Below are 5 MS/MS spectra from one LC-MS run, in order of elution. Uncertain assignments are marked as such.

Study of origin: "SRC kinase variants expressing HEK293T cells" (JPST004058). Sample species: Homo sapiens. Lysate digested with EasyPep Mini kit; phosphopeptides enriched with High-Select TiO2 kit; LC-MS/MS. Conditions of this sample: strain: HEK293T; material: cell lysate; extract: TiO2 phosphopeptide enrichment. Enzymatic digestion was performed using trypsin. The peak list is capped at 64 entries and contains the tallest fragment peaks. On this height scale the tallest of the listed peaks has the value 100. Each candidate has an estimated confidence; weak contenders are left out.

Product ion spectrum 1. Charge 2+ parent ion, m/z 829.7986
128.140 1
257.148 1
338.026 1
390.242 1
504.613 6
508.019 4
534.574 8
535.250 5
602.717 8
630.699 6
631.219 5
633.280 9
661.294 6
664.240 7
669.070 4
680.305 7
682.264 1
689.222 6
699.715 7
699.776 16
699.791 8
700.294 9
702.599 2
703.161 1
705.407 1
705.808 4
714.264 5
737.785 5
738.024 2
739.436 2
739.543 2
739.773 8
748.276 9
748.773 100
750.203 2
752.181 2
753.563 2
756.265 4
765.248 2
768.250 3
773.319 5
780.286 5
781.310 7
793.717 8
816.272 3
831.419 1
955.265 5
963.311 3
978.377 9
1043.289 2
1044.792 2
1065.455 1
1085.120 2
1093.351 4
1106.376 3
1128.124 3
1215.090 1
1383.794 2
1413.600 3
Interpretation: no reliable match

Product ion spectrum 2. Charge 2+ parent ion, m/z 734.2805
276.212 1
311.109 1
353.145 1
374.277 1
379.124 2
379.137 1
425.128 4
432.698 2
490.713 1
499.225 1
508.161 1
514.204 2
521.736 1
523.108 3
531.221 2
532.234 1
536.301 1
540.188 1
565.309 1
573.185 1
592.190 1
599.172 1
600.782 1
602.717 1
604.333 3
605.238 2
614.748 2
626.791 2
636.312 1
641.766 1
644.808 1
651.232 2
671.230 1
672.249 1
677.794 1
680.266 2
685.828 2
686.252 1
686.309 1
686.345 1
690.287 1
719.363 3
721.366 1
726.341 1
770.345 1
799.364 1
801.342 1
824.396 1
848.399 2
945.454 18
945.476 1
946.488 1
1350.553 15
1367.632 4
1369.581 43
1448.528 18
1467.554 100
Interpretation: no confident match

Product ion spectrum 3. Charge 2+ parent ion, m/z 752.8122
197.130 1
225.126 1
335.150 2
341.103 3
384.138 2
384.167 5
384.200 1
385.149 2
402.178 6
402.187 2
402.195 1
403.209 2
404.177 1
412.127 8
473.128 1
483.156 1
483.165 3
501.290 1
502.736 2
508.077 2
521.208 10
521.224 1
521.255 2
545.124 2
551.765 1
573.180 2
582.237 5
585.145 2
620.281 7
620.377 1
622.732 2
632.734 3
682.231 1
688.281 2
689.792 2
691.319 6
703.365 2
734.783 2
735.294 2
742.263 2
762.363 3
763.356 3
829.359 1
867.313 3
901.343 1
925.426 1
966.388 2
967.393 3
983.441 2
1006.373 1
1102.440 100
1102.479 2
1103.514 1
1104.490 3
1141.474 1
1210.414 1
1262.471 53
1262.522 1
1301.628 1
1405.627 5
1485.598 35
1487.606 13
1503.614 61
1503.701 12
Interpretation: unidentified

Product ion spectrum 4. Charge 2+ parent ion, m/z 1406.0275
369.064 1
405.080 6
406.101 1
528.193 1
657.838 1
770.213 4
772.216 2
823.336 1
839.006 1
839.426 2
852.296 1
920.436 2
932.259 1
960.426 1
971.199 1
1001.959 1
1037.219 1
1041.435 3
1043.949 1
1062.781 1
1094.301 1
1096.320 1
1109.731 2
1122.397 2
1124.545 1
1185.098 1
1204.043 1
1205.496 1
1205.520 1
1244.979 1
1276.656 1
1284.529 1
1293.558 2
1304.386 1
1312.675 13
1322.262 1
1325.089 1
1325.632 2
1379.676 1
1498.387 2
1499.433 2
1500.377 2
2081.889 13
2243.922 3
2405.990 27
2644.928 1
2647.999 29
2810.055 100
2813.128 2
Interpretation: unknown

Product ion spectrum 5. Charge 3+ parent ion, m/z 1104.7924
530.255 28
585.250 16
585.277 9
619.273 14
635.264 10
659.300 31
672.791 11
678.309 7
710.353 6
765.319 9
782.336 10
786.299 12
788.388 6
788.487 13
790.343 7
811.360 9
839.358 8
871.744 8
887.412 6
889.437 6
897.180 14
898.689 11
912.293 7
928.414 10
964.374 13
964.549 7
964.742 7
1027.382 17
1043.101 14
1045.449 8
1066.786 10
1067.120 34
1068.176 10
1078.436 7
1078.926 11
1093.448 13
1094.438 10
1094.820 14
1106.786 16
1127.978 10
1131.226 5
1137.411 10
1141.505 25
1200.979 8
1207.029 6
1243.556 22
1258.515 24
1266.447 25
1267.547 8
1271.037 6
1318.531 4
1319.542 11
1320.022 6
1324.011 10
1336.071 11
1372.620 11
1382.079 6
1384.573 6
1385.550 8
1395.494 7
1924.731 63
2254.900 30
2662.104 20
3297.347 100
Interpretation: unknown